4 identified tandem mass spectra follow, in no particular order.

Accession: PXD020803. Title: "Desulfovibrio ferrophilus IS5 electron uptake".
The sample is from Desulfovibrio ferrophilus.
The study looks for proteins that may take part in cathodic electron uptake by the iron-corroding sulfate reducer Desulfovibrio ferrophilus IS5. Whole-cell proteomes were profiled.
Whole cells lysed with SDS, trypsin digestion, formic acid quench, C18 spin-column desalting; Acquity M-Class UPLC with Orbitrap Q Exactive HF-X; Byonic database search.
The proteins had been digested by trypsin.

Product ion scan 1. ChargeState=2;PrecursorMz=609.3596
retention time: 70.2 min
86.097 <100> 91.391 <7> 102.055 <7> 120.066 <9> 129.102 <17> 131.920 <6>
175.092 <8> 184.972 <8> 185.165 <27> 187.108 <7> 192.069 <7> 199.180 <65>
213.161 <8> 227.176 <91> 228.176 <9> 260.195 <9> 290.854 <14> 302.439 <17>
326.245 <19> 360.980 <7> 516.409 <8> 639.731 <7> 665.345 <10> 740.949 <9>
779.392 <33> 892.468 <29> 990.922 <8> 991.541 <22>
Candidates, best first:
* ILVINSGSSSIK (good)
Bond coverage: 5 of 11
Species: Desulfovibrio ferrophilus
Order taken from the database: S6-S10, I11-K12
Peak labels: 260.195 [y2], 665.345 [y7], 779.392 [y8], 892.468 [y9], 991.541 [y10], 227.176 [b2], 326.245 [b3], 129.102 [y1-H2O], 199.180 [a2], 185.165 [internal LV-CO], 213.161 [internal LV], 86.097 [imm(L/I)]

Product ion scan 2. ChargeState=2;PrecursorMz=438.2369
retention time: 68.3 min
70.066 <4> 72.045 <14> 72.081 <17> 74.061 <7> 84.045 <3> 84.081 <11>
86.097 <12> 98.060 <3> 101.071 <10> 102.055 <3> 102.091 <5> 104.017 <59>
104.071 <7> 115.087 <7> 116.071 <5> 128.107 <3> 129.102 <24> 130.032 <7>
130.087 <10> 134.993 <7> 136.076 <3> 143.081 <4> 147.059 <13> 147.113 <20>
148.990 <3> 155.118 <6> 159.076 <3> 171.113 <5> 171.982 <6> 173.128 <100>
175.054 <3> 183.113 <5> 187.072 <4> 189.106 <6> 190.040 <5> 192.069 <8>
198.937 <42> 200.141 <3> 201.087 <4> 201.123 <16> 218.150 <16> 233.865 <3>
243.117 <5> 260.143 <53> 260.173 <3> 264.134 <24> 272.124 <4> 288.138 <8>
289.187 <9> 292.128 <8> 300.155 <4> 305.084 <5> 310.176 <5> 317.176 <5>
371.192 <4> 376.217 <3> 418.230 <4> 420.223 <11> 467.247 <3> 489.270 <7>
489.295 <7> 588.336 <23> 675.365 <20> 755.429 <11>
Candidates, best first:
* C[+71.0371]IVAEAAK (good)
Peak labels: 147.113 [y1], 218.150 [y2], 289.187 [y3], 418.230 [y4], 489.270 [y5], 588.336 [y6], 288.138 [b2], 129.102 [y1-H2O], 130.087 [y1-NH3], 200.141 [y2-H2O], 201.123 [y2-NH3], 147.059 [a1], 260.143 [a2], 272.124 [internal AEA], 300.155 [internal VAE], 371.192 [internal VAEA], 72.081 [imm(V)], 84.045 [imm(E-H2O)], 84.081 [imm(K-NH3)], 86.097 [imm(L/I)], 102.055 [imm(E)]

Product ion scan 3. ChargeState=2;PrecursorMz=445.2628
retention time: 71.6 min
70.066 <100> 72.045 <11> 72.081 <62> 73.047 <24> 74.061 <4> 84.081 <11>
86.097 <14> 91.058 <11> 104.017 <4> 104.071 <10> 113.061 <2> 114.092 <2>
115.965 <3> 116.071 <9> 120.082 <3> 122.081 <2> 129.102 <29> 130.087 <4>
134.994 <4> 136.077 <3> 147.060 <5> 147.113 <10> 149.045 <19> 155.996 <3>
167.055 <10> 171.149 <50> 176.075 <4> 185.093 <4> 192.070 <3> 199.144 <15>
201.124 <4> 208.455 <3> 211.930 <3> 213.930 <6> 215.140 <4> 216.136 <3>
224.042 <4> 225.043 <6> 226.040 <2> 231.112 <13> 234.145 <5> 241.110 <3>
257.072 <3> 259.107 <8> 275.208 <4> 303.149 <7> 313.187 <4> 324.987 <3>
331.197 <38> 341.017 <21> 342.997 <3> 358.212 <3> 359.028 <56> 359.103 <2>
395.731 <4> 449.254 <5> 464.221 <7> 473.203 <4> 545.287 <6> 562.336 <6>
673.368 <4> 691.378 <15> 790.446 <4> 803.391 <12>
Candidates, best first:
* VVELC[+71.0371]KK (good)
Species: Desulfovibrio ferrophilus
Peak labels: 147.113 [y1], 275.208 [y2], 449.254 [y3], 562.336 [y4], 691.378 [y5], 790.446 [y6], 395.731 [y6++], 199.144 [b2], 129.102 [y1-H2O], 130.087 [y1-NH3], 673.368 [y5-H2O], 171.149 [a2], 72.081 [imm(V)], 84.081 [imm(K-NH3)], 86.097 [imm(L/I)]

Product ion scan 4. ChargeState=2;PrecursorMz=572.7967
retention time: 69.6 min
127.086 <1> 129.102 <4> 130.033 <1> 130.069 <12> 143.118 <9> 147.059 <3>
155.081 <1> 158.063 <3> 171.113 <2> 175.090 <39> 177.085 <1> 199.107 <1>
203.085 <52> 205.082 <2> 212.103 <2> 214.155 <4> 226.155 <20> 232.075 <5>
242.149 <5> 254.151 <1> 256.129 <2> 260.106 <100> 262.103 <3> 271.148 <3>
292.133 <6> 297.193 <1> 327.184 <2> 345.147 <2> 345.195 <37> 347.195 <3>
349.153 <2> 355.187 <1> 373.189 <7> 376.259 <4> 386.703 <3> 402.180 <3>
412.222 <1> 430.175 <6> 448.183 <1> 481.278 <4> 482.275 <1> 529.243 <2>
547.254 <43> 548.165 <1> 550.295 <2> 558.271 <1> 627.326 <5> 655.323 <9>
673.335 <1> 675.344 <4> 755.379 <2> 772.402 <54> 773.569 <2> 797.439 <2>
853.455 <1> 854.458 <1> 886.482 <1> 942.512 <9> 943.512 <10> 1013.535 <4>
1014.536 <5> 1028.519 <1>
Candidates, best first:
* MAGLPKPTGC[+71.0371]V (good)
Species: Desulfovibrio ferrophilus
Peak labels: 292.133 [y2], 349.153 [y3], 547.254 [y5], 675.344 [y6], 772.402 [y7], 386.703 [y7++], 942.512 [y9], 1013.535 [y10], 203.085 [b2], 260.106 [b3], 373.189 [b4], 853.455 [b9], 529.243 [y5-H2O], 755.379 [y7-NH3], 175.090 [a2], 345.195 [a4], 143.118 [internal GL-CO], 171.113 [internal GL], 199.107 [internal PT], 226.155 [internal PK], 232.075 [internal GC[+71.0371]], 242.149 [internal AGL], 256.129 [internal PTG], 430.175 [internal PTGC[+71.0371]], 481.278 [internal PKPTG], 655.323 [internal PKPTGC[+71.0371]], 854.458 [b9 isotope], 943.512 [y9 isotope], 1014.536 [y10 isotope]